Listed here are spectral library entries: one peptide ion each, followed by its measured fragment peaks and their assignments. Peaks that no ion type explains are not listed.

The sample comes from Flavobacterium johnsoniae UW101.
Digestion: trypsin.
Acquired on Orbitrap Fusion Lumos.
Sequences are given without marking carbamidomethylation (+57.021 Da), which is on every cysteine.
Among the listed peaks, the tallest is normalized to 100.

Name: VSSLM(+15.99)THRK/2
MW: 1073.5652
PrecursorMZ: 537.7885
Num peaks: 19
129.102 100 y1-H2O+
147.112 16 y1+
159.112 22 a2+
169.097 15 b2-H2O+
187.107 26 b2+
256.128 29 b3-H2O+
303.213 21 y2+
401.222 28 y6++
412.739 28 y7-CH4SO++
423.244 25 y3-NH3+
444.737 46 y7++
488.255 66 y8++
505.790 84 precursor-CH4SO++
528.789 15 precursor-H2O++
541.319 23 y4+
624.354 49 y5-CH4SO+
688.353 26 y5+
824.471 43 y7-CH4SO+
888.473 22 y7+
Confidence: almost certain, 99%

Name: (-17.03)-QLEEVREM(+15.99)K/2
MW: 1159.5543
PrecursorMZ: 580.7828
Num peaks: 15
129.102 59 y1-H2O+
130.086 19 y1-NH3+
147.112 32 y1+
197.128 42 a2+
225.123 17 b2+
294.148 14 y2+
354.165 16 b3+
515.294 15 y4-CH4SO+
548.784 100 precursor-CH4SO++
614.361 12 y5-CH4SO+
678.359 18 y5+
738.378 14 b6+
743.403 13 y6-CH4SO+
867.418 37 b7+
950.451 14 b8-CH4SO+
Confidence: almost certain, 99%

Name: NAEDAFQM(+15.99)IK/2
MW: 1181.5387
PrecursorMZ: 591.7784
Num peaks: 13
120.081 47 F immonium
129.102 54 y1-H2O+
130.086 20 y1-NH3+
147.113 32 y1+
158.092 100 a2+
186.087 61 b2+
315.130 34 b3+
407.234 23 y3+
682.362 45 y5+
804.431 46 y7-CH4SO+
868.424 57 y7+
933.465 43 y8-CH4SO+
997.468 53 y8+
Confidence: almost certain, 99%